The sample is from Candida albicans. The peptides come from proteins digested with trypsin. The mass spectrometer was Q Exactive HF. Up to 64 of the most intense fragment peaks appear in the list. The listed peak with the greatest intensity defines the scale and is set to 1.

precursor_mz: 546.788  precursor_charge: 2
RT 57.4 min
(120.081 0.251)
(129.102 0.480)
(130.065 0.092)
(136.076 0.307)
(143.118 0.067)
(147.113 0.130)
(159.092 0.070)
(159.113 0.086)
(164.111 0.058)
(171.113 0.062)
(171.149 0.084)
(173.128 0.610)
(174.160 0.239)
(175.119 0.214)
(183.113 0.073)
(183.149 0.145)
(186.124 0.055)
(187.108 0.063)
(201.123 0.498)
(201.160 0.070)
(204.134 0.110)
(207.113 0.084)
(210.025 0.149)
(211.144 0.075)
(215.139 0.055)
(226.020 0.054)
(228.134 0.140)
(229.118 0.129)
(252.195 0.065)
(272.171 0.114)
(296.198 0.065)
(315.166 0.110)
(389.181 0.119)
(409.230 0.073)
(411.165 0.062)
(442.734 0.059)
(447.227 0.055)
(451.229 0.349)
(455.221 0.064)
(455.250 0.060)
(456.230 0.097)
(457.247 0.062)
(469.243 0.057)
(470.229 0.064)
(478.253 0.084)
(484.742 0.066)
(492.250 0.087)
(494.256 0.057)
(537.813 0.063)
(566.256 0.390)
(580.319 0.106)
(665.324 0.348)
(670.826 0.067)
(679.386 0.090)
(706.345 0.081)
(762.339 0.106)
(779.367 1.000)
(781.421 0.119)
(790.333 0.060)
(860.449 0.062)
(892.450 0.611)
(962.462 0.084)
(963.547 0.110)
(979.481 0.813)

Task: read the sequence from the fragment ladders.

The precursor's neutral mass is 1091.561 Da, given m/z 546.788 and charge 2+.

y series, C-terminal end first, starting from the mass of water plus a proton (19.018):
y1 175.119: +156.101 = R
y3 451.229: +276.110 = a gap consistent with E + F
y4 566.256: +115.027 = D
y5 665.324: +99.068 = V
y6 779.367: +114.043 = N
y7 892.450: +113.083 = L/I
y8 979.481: +87.031 = S
From the final y ion to the full peptide (MH+): 113.09 = L/I

Together the steps give LSLNVD<gap 276.110>R, with each open stretch written as its mass. Each L may be isoleucine.

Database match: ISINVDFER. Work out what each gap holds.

276.110 Da is FE, whose residues add up to 276.111.
Peptide mass: 1091.561 Da (calculated).

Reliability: secure
Matched peaks:
- 120.08: immonium F
- 173.13: a2
- 175.12: y1
- 183.11: b2-H2O
- 201.12: b2
- 228.13: int IN
- 296.20: b3-H2O
- 315.17: int SIN
- 451.23: y3
- 566.26: y4
- 665.32: y5
- 762.34: y6-NH3
- 779.37: y6
- 892.45: y7
- 962.46: y8-NH3
- 979.48: y8